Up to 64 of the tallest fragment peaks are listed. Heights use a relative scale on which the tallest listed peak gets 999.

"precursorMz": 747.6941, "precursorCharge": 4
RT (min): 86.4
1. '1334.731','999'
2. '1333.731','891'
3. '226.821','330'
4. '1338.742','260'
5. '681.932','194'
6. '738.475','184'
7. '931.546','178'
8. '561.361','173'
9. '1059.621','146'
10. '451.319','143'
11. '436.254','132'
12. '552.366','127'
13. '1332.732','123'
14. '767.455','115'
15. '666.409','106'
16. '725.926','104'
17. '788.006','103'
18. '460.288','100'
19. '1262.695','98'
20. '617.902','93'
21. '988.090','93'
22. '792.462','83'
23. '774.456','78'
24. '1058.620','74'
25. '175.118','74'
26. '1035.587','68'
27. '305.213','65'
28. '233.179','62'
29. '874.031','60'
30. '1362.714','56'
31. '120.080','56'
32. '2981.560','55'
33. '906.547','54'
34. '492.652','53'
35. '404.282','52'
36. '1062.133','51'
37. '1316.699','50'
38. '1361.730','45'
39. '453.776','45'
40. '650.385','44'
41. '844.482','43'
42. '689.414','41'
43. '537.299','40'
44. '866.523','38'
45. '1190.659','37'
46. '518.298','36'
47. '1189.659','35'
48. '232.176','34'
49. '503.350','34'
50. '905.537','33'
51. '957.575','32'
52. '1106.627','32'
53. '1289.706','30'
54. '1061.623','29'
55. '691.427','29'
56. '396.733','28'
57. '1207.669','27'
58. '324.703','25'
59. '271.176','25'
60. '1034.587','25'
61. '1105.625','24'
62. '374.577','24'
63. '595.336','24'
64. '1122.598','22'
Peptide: [TMTpro]-VLGDK[TMTpro]IQLVGDDLFVTNTK[TMTpro] [high]
Calculated monoisotopic mass: 2986.7525 Da; Precursor mass error: -1.7 ppm; Bond coverage: 15 of 18; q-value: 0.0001; Measured neutral mass: 2986.747 Da; Residues the ladder does not order: L2-D4, G10-D11
Interpreted peaks: 681.932 (b7++) | 738.475 (b8++) | 931.546 (b12++) | 561.361 (b5++) | 451.319 (y1) | 552.366 (y2) | 767.455 (y4) | 666.409 (y3) | 788.006 (b9++) | 617.902 (b6++) | 988.090 (b13++) | 305.213 (intact tag) | 874.031 (b11++) | 120.080 (imm F) | 404.282 (b1) | 1062.133 (b14++ 13C) | 689.414 (b4) | 866.523 (y5) | 1061.623 (b14++) | 324.703 (y3-H2O++)

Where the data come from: The protease used was trypsin. What were the spectra measured on? Orbitrap Fusion Lumos.